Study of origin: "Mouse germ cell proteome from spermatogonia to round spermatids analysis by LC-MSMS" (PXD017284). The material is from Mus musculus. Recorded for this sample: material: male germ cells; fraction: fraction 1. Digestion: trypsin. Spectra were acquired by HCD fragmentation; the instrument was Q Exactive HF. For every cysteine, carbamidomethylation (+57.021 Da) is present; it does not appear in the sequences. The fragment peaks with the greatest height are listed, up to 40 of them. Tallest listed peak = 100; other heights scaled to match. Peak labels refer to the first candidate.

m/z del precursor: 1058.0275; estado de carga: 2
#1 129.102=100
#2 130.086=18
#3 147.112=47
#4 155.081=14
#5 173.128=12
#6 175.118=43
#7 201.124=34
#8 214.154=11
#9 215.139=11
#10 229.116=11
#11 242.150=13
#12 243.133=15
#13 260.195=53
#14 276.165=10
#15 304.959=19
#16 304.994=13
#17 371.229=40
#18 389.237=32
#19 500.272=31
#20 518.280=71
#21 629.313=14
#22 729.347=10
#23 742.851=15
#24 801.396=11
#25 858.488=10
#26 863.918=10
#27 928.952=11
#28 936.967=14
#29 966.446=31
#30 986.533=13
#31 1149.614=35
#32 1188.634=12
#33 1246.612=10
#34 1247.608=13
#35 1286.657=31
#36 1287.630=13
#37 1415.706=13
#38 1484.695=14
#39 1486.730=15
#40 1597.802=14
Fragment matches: y1 = 147.112, y2 = 260.195, y3 = 389.237, y4 = 518.280, y7 = 858.488, y8 = 986.533, y9 = 1149.614, y10 = 1286.657, y11 = 1415.706, y12 = 1486.730, y15²⁺ = 936.967, b2 = 243.133, b3 = 371.229, b4 = 500.272, b5 = 629.313, b8 = 966.446, b12 = 1484.695, b12²⁺ = 742.851, b13 = 1597.802, b14²⁺ = 863.918, y1-H2O = 129.102, y1-NH3 = 130.086, a2 = 215.139
Putative peptide: IEKEEAEHYQNLLEELK
Assignment confidence: very strong, 99%
Modifications: none | Chemical formula: C93H147N23O33 | Theoretical neutral mass: 2114.0532 Da | Bonds covered: 14 of 16 | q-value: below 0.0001 | Protein match: Structural maintenance of chromosomes protein 1B (Smc1b, Q920F6) | Precursor neutral mass: 2114.040 Da